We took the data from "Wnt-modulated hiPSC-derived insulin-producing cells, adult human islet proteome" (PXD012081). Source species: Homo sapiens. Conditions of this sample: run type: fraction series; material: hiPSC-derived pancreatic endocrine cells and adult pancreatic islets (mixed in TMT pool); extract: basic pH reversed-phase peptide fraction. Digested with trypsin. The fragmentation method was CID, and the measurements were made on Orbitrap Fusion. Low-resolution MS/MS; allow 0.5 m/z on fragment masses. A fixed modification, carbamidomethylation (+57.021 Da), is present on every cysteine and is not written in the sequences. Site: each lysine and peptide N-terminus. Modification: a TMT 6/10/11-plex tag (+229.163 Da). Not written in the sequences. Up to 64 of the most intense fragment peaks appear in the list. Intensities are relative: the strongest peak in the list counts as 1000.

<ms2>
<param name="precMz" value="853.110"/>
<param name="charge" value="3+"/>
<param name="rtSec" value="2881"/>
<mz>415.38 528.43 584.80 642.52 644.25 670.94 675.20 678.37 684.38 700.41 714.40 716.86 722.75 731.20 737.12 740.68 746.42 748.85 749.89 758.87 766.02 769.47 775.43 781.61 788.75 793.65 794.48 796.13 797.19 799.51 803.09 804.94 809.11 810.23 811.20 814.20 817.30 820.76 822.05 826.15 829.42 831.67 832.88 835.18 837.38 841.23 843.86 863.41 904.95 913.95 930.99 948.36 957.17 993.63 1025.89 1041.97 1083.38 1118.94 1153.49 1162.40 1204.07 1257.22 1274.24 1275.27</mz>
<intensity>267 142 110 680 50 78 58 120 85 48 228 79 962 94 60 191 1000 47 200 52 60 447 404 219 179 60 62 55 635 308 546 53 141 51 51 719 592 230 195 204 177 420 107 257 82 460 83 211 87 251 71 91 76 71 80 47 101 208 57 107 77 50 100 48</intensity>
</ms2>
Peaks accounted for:
ion	m/z
b3++	415.38
b5++	528.43
b6++	584.80
b7++	642.52
y6+	644.25
b8++	670.94
b2+	700.41
b9++ or y7-NH3+	714.40
b16+++	722.75
y7+	731.20
b17+++	746.42
b10++	749.89
b18+++	775.43
b11-H2O++	804.94
b11++	814.20
b3+	829.42
b12++	863.41
b13++	913.95
b16++	1083.38
b17++	1118.94
Top hit: KIEPELDGSAQVTSHDASTN (confidence 0.99)
Calculated monoisotopic mass: 2556.3073 Da
Bond coverage: 14 of 19
Protein: Glucose-6-phosphate isomerase (GPI, P06744)
Location: 524-543
Precursor neutral mass: 2556.308 Da
Peptide ends: one end was not made by the enzyme
Stretches of unproven order: K1-I2, P4-E5, S9-A10, H15-D16, T19-N20